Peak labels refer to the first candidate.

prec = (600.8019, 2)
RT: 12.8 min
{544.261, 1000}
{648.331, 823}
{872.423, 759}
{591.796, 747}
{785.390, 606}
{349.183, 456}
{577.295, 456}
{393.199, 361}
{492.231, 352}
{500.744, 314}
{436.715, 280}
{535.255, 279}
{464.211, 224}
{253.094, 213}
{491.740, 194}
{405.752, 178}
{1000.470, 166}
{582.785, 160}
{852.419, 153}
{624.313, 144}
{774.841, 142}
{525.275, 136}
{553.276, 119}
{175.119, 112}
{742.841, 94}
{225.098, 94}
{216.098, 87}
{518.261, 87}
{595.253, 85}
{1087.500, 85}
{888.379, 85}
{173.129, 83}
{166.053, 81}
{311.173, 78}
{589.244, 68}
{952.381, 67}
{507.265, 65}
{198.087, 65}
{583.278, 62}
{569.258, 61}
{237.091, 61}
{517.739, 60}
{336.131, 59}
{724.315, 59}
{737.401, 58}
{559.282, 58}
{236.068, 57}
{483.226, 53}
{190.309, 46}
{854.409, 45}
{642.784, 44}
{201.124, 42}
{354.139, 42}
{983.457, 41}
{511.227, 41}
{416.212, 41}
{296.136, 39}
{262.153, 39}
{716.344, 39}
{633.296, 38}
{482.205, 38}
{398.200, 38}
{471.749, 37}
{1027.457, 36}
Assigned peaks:
175.119 → y1
262.153 → y2
349.183 → y3
464.211 → y4
577.295 → y5
648.331 → y6
785.390 → y7
393.199 → y7^2
872.423 → y8
436.715 → y8^2
500.744 → y9^2
544.261 → y10^2
201.124 → b2
416.212 → b4
553.276 → b5
624.313 → b6
737.401 → b7
852.419 → b8
559.282 → y5-H2O
854.409 → y8-H2O
983.457 → y9-NH3
491.740 → y9-H2O^2
492.231 → y9-NH3^2
311.173 → b3-H2O
398.200 → b4-H2O
173.129 → a2
525.275 → a5
591.796 → precursor-H2O^2
198.087 → int SQ-H2O
216.098 → int SQ
225.098 → int SH
296.136 → int SHA
Sequence: LSQSHALDSSR 99%
Mods: none
Calculated monoisotopic mass: 1199.5895 Da
Bond coverage: 10 of 10
Precursor neutral mass: 1199.589 Da
Order taken from the database: none

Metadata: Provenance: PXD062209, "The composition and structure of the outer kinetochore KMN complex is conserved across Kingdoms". The sample under study is from Arabidopsis thaliana. Sample conditions: material: cell suspension culture; extract: GSrhino affinity purification, on-bead digest. Digestion was done with trypsin. The spectra were recorded on Q Exactive.